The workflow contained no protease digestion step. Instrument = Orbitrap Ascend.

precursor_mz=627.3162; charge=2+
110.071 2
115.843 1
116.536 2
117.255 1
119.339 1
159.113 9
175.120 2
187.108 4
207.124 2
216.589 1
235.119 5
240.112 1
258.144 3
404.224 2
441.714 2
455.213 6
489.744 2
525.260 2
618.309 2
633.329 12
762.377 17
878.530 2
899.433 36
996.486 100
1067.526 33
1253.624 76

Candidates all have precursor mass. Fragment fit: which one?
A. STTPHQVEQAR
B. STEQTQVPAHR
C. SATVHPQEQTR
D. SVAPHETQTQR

D = SVAPHETQTQR. How many b and y ions match? 1 for A, 1 for B, 3 for C and 9 for D.

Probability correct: 0.99
Peak identities:
y8 996.49
precursor 1253.62
y7 899.43
y9 1067.53
y6 762.38
y5 633.33
a2 159.11
PH internal 235.12
b2 187.11
b3 258.14
precursor-18(2+) 618.31
y9-18(2+) 525.26
y8-18(2+) 489.74
y3 404.22
imm. H 110.07
PH-28 internal 207.12
y1 175.12
y7-17(2+) 441.71